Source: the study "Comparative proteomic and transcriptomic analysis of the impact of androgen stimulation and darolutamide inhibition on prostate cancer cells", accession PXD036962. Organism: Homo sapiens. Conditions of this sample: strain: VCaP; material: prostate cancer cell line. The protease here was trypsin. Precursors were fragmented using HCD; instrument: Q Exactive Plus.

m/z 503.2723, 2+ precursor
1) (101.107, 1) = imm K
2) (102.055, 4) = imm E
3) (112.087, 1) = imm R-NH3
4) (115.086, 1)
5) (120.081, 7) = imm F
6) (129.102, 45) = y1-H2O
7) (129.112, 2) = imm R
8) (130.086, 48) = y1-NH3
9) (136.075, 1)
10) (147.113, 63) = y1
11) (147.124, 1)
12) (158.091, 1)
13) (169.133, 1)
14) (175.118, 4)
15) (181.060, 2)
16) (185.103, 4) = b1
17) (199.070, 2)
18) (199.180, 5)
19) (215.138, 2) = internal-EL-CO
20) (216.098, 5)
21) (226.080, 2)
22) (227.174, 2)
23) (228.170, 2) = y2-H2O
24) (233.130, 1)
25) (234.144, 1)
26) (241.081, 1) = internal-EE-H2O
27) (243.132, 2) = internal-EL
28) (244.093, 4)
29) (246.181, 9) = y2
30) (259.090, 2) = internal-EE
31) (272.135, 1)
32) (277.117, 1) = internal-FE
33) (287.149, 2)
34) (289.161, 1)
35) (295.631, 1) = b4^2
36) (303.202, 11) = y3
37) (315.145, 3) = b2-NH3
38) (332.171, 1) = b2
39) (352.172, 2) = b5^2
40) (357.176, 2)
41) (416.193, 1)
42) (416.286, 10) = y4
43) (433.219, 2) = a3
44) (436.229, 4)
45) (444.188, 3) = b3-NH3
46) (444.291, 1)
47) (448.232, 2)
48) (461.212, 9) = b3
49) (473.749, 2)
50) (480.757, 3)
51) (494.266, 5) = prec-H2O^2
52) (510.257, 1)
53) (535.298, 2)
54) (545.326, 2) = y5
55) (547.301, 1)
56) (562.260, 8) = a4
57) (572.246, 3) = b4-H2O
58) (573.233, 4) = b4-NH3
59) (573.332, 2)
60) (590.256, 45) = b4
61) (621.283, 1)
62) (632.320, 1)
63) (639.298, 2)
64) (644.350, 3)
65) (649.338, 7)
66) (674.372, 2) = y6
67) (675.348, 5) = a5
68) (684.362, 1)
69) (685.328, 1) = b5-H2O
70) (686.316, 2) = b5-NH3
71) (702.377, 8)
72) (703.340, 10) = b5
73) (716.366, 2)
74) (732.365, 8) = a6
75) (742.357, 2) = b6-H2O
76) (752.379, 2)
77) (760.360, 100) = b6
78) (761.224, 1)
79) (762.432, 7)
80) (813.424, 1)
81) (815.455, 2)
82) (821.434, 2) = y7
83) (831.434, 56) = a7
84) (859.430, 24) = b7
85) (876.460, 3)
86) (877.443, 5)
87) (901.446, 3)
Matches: {"(+27.99)-RFEELGVK": "90%"}
Modified residues: formylation on the N-terminus
Share of listed intensity explained: 82%
Bond coverage: 7 of 7
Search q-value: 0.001
Neutral mass: 1004.530 Da
Order not fixed by the main ion series: none